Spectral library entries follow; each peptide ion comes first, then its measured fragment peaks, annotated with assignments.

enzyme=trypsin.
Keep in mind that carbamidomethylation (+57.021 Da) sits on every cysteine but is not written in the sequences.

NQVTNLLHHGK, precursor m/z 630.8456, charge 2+
87.056 / 11 "a1"
110.071 / 16 "immonium H"
129.102 / 54 "y1-H2O"
130.086 / 15 "y1-NH3"
132.077 / 47
136.076 / 66
147.112 / 31 "y1"
157.133 / 9
175.119 / 21
201.087 / 12
204.134 / 19 "y2"
226.082 / 39 "b2-NH3"
235.108 / 9
240.134 / 16
243.109 / 100 "b2"
258.144 / 11
260.196 / 28
304.128 / 19
322.138 / 10
341.192 / 30 "y3"
342.176 / 27 "b3"
343.234 / 12
371.233 / 25
385.245 / 9
400.229 / 16
478.252 / 24 "y4"
565.306 / 9 "y10-NH3^2"
579.315 / 10
591.339 / 15 "y5"
599.825 / 10
613.819 / 16
621.828 / 10 "prec-H2O^2"
622.330 / 27 "prec-NH3^2"
642.332 / 52
741.400 / 38
818.458 / 17 "y7"
870.447 / 32
919.510 / 60 "y8"
941.475 / 24
1018.581 / 39 "y9"
ID confidence: very high

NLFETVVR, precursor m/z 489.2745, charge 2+
70.066 / 10
72.081 / 19 "immonium V"
84.081 / 6
86.097 / 68 "immonium L/I"
87.056 / 4 "a1"
88.040 / 16
102.055 / 4 "immonium E"
110.072 / 4
120.081 / 33 "immonium F"
129.102 / 12
136.076 / 13
141.102 / 4
143.118 / 6
147.113 / 5
155.118 / 9
157.133 / 5
175.119 / 17 "y1"
183.113 / 15 "internal-TV-H2O"
199.180 / 10
200.139 / 100 "a2"
201.122 / 4 "internal-TV"
214.119 / 4
228.134 / 23 "b2"
233.164 / 5
274.187 / 3 "y2"
277.119 / 3 "internal-FE"
322.189 / 4
366.705 / 3 "y6-H2O^2"
373.256 / 3 "y3"
375.202 / 6 "b3"
437.245 / 5
456.712 / 6
472.251 / 4
474.303 / 17 "y4"
585.335 / 3 "y5-H2O"
603.346 / 29 "y5"
615.389 / 4
651.845 / 3
750.413 / 63 "y6"
873.478 / 8
ID confidence: very high